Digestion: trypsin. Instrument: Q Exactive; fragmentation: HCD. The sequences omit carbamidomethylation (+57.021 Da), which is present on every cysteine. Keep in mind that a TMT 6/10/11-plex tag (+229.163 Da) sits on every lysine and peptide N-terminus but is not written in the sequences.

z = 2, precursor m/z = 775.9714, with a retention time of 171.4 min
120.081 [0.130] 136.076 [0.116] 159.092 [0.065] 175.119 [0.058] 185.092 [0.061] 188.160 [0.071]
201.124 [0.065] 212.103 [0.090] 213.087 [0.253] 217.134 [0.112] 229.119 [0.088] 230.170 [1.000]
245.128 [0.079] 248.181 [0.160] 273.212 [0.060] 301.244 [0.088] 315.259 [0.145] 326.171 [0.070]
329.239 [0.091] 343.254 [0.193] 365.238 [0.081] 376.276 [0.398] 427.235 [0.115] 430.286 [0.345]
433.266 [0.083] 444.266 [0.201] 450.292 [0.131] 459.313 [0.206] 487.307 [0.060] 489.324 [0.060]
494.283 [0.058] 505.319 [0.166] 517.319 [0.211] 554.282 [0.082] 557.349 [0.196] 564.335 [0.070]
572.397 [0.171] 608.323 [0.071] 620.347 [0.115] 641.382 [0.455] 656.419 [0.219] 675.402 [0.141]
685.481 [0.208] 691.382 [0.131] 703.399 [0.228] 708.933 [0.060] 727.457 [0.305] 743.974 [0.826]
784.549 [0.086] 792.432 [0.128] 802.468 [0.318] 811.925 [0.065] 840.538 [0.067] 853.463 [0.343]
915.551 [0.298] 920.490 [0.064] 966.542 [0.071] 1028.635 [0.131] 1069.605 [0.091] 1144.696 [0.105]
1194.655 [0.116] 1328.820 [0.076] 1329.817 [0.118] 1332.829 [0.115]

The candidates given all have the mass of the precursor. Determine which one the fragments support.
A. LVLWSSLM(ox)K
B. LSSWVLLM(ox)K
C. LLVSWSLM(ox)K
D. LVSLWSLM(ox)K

Result: B, LSSWVLLM(ox)K.

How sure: 0.99
Fragment ions:
230.170  cleaved tag
743.974  precursor-CH4SO^2+
376.276  y1
430.286  b2
802.468  b5
915.551  b6
703.399  b4
517.319  b3
685.481  y4-CH4SO
459.313  y2-CH4SO
343.254  b1
572.397  y3-CH4SO
315.259  a1
675.402  a4
1028.635  b7
1144.696  y8-CH4SO
784.549  y5-CH4SO
159.092  imm W
489.324  a3